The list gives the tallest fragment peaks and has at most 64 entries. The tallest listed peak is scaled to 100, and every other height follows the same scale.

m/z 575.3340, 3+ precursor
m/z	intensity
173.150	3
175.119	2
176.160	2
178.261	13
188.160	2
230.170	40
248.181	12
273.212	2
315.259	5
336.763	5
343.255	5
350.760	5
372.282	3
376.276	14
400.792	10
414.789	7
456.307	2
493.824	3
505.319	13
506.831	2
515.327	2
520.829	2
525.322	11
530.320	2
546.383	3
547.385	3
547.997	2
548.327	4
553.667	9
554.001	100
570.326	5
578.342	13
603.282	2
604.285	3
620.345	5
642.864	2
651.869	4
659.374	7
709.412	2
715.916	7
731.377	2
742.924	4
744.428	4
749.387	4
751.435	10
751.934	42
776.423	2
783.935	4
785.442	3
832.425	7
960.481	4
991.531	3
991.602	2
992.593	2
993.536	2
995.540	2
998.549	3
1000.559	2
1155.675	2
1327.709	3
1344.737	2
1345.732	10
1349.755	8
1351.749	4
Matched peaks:
  376.276 y1 +K[+229.1629]
  505.319 y2 +E
  620.345 y3 +D
  749.387 y4 +E
  343.255 b1 +[+229.1629]-L
  350.760 b2++ +K[+229.1629]
  414.789 b3++ +Q
  731.377 y4-H2O
  832.425 y5-CH4SO
  960.481 y6-CH4SO
  1155.675 b6-CH4SO
  315.259 a1
  554.001 p-CH4SO+++
  230.170 intact tag
What it could be: {"[+229.1629]-LK[+229.1629]QM[+15.9949]EDEK[+229.1629]": 0.90}
Mods: a TMT 6/10/11-plex tag on the N-terminus, a TMT 6/10/11-plex tag on K2, oxidation on M4 and a TMT 6/10/11-plex tag on K8 | Theoretical neutral mass: 1722.9795 Da | Precursor mass error: +0.4 ppm | Share of listed intensity explained: 45% | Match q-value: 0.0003 | Observed mass: 1722.980 Da | Stretches of unproven order: none

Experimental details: Sample from Cricetulus griseus. Sample details: tmt channels: CHO-K1-IgG cells, CHL-YN-IgG cells, lung tissue (triplicates); fraction: 12. The protease here was trypsin. Instrument: Orbitrap Fusion Lumos; fragmentation: HCD.